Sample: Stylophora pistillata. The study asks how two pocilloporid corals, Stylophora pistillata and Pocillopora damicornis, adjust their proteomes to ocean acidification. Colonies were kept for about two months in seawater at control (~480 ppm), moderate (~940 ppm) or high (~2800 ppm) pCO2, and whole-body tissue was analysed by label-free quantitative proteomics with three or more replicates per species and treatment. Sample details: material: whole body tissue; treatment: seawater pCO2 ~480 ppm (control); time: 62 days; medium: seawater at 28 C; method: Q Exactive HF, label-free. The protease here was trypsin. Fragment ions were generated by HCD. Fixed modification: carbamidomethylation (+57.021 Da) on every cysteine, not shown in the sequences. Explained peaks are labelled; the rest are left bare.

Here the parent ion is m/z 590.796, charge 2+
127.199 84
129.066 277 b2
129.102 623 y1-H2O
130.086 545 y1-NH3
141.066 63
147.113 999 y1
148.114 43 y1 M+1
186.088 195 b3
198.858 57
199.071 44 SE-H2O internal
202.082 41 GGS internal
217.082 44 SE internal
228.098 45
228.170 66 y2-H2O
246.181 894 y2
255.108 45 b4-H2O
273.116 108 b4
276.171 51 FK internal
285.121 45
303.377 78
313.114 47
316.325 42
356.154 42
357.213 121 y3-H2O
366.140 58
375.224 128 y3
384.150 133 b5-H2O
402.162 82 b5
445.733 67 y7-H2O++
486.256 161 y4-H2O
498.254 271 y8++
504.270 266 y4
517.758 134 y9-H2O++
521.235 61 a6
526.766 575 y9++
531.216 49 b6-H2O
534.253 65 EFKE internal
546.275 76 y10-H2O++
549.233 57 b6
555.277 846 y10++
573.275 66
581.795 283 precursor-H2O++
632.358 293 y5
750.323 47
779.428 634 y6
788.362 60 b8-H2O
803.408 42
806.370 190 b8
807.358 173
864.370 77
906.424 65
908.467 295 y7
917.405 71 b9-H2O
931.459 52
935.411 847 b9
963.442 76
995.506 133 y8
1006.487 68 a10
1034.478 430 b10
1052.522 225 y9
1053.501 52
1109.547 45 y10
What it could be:
- AGGSEFKEEVK (99%)
Modified residues: none
Chemical formula: C51H81N13O19
Intensity explained: 90%
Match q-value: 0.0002
From protein: Histone H2A (H2afy, A0A2B4SBA0)
Position in protein: 241-251
Taxon: Stylophora pistillata
Precursor neutral mass: 1179.577 Da
Order not fixed by the main ion series: none